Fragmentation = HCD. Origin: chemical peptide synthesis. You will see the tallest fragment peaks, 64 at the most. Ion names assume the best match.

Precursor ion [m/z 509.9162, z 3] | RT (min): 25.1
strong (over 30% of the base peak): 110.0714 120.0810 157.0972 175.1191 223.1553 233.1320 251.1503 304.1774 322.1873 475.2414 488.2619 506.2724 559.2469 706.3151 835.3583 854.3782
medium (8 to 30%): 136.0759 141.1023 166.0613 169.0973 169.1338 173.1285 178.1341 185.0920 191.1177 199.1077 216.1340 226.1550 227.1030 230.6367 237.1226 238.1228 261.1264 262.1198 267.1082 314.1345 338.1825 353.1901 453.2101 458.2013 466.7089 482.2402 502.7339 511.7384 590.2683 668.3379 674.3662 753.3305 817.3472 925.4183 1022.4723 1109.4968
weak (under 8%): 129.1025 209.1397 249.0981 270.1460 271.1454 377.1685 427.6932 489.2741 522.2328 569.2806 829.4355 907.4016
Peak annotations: y1+ (175.1191), y2+ (338.1825), y3+ (475.2414), y3++ (238.1228), y4+ (590.2683), y5+ (753.3305), y5++ (377.1685), y6+ (854.3782), y6++ (427.6932), y7+ (925.4183), y8+ (1022.4723), y8++ (511.7384), y9+ (1109.4968), b2+ (251.1503), b3+ (322.1873), b5+ (506.2724), b7+ (674.3662), y7-H2O+ (907.4016), y8-H2O++ (502.7339), b3-H2O+ (304.1774), b5-H2O+ (488.2619), a2+ (223.1553), int. AP-CO (141.1023), int. PS-CO (157.0972), int. AP (169.0973), int. PS (185.0920), int. PAT (270.1460), immonium H (110.0714), immonium Y (136.0759)
Candidate peptides:
1. HLAPSPATYDHYR - 0.99
Modified residues: none
Bond coverage: 11 of 12
Observed mass: 1526.727 Da
Order not fixed by the main ion series: H1-L2